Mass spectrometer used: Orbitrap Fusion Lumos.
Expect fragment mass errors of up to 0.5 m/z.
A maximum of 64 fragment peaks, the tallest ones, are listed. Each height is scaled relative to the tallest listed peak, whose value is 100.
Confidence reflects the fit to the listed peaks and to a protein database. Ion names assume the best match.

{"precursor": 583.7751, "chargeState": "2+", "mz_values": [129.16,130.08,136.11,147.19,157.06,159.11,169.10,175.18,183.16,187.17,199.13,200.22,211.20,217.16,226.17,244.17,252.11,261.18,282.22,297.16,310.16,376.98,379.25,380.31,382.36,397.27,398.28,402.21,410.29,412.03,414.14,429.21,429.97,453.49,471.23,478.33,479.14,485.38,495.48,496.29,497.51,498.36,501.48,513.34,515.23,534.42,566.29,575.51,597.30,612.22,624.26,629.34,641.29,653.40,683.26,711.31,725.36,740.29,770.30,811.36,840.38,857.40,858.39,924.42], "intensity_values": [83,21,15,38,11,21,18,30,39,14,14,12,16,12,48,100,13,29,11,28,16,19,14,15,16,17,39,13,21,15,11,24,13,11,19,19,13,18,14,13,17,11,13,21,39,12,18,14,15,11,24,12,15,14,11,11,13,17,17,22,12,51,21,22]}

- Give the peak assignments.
  y1-H2O: 129.16
y1: 147.19
a2: 183.16
b2: 211.20
y2-NH3: 244.17
y2: 261.18
a3: 282.22
b3: 310.16
b4-H2O: 379.25
b4-NH3 or y3-H2O: 380.31
b4: 397.27
y3: 398.28
y7²⁺: 429.21
y4: 513.34
y5: 641.29
y6: 770.30
y7-NH3: 840.38
y7: 857.40
y7 isotope: 858.39

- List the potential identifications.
  [-17.0265]-QVVSEQDHNK 99%

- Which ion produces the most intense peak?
  m/z 244.17 is due to y2-NH3, that is, the last 2 residues (NK), charge 1+ after loss of ammonia.

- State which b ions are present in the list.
  b2, b3 and b4.

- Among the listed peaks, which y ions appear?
  y1, y2, y3, y4, y5, y6 and y7.

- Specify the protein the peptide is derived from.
  Oxysterol-binding protein-related protein 6 (Osbpl6, Q8BXR9), residues 430 to 439.